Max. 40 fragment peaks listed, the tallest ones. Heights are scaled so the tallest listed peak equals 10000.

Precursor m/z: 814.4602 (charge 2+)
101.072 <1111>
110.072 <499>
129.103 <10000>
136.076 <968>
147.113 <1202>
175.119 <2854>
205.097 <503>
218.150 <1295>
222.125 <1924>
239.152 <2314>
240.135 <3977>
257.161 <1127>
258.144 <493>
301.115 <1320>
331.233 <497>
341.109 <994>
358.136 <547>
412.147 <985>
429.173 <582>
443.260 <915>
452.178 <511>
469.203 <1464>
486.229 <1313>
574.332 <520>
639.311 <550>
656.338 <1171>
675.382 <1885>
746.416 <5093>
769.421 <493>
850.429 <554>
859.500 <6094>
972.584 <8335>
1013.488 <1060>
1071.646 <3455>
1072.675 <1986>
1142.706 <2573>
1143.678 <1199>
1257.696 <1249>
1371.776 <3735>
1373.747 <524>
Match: KQNDAVIIATGATVAR
Estimated probability: 99%
Mods: none
Monoisotopic mass: 1626.9053 Da
Precursor error: +0.3 ppm
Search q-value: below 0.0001
Protein: Glutamate synthase [NADH] (en(am)-2, V5IN94)
What each peak is:
101.072 <1111> = imm. Q
110.072 <499> = unknown
129.103 <10000> = unknown
136.076 <968> = unknown
147.113 <1202> = unknown
175.119 <2854> = y1
205.097 <503> = unknown
218.150 <1295> = unknown
222.125 <1924> = unknown
239.152 <2314> = b2-H2O
240.135 <3977> = b2-NH3
257.161 <1127> = b2
258.144 <493> = unknown
301.115 <1320> = int. NDA
331.233 <497> = unknown
341.109 <994> = unknown
358.136 <547> = int. QND
412.147 <985> = unknown
429.173 <582> = int. QNDA
443.260 <915> = unknown
452.178 <511> = unknown
469.203 <1464> = b4-NH3
486.229 <1313> = b4
574.332 <520> = y6
639.311 <550> = b6-NH3
656.338 <1171> = b6
675.382 <1885> = y7
746.416 <5093> = y8
769.421 <493> = b7
850.429 <554> = unknown
859.500 <6094> = y9
972.584 <8335> = y10
1013.488 <1060> = unknown
1071.646 <3455> = y11
1072.675 <1986> = unknown
1142.706 <2573> = unknown
1143.678 <1199> = unknown
1257.696 <1249> = unknown
1371.776 <3735> = unknown
1373.747 <524> = unknown

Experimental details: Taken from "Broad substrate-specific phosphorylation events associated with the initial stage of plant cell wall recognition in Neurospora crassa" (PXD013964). The sample is from Neurospora crassa. Recorded for this sample: strain: FGSC 2489; genotype: wild type; medium: Vogel's salts, pre-grown on 2% sucrose; treatment: D-xylose; dose: 2 mM; time: 2 minute. Proteins were cut into peptides with trypsin. MS used: Q Exactive.